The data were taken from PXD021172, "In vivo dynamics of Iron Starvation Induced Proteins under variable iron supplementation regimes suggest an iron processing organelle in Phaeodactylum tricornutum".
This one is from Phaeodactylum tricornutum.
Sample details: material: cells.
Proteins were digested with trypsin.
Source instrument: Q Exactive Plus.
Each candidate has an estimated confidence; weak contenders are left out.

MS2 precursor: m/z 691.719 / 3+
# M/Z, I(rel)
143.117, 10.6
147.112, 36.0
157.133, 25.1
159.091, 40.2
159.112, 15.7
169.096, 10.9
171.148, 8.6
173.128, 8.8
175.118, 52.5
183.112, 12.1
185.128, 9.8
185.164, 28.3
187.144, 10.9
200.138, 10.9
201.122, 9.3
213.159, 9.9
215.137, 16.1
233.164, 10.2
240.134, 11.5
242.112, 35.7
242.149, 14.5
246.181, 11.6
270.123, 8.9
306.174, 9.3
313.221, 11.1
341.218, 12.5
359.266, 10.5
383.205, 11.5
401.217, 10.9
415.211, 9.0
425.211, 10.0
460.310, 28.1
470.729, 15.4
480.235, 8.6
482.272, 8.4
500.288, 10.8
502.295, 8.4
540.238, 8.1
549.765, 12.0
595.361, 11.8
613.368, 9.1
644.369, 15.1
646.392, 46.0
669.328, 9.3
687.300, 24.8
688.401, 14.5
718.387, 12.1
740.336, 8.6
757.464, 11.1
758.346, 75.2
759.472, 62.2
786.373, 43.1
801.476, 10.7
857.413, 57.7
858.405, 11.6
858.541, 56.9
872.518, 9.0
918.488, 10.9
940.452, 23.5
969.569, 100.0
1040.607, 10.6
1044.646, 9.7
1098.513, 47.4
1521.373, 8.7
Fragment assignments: y(1) (147.112) | y(2) (246.181) | y(3) (359.266) | y(4) (460.310) | y(5) (646.392) | y(6) (759.472) | y(7) (858.541) | y(9) (1044.646) | b(4) (425.211) | b(5) (540.238) | b(6) (687.300) | b(7) (758.346) | b(8) (857.413) | b(7)-H2O (740.336) | b(9)-H2O (940.452) | b(9)-H2O++ (470.729) | b(11)-H2O (1098.513) | b(11)-H2O++ (549.765) | int. VT-CO (173.128) | int. VT-H2O (183.112) | int. VI-CO (185.164) | int. TL-CO (187.144) | int. VT (201.122) | int. VI (213.159) | int. TL (215.137) | int. IWT-H2O (383.205) | int. IWT (401.217) | int. VIWT (500.288) | Imm-W (159.091)
Best hit: TSVHDFAVTASVVIWTLVK (very strong, 99%)
Backbone bonds with an ion: 13 of 18
Order not fixed by the main ion series: T1-H4, T9-A10, S11-V12